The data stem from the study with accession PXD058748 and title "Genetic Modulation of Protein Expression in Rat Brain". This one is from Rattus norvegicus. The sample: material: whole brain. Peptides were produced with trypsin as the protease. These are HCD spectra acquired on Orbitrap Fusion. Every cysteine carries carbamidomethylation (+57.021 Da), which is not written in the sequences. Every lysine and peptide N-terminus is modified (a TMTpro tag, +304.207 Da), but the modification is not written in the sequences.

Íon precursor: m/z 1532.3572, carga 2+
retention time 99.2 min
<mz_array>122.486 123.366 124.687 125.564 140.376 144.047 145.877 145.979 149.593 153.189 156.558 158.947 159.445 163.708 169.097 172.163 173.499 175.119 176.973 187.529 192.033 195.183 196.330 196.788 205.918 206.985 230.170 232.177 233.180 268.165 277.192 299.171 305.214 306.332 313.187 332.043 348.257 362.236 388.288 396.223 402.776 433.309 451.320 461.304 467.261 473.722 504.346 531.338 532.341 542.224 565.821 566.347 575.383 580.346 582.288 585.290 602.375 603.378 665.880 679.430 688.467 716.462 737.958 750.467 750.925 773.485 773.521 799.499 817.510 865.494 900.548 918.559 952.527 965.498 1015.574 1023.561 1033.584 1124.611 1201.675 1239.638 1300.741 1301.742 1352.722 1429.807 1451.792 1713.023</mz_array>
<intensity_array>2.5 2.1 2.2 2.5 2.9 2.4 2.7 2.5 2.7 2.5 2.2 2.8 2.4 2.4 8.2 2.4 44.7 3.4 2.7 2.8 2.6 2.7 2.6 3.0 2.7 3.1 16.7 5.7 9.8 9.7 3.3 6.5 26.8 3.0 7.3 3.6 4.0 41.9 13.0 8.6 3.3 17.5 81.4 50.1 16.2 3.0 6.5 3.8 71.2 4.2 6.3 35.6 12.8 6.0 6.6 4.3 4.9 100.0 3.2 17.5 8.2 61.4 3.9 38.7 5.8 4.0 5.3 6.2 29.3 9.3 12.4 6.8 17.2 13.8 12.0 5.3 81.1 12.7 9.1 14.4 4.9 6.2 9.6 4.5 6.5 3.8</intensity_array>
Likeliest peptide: GVAALTTDPAVQAIVLDTASDALDK 99%
Mods: only the fixed ones | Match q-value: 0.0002 | Measured neutral mass: 3062.700 Da
Ions assigned: {"internal PA": 169.097, "internal PAV": 268.165, "internal AVQ": 299.171, "whole tag": 305.214, "internal QAI": 313.187, "b1": 362.236, "internal PAVQ": 396.223, "a2": 433.309, "y1": 451.320, "b2": 461.304, "internal PAVQA": 467.261, "a3": 504.346, "b3": 532.341, "y2": 566.347, "a4": 575.383, "internal PAVQAI": 580.346, "b4": 603.378, "y3": 679.430, "a5": 688.467, "b5": 716.462, "y4": 750.467, "b6-H2O": 799.499, "b6": 817.510, "y5": 865.494, "b7-H2O": 900.548, "b7": 918.559, "y6": 952.527, "b8-H2O": 1015.574, "y7": 1023.561, "b8": 1033.584, "y8": 1124.611, "b10": 1201.675, "y9": 1239.638, "b11": 1300.741, "b11+i": 1301.742, "y10": 1352.722, "y11": 1451.792}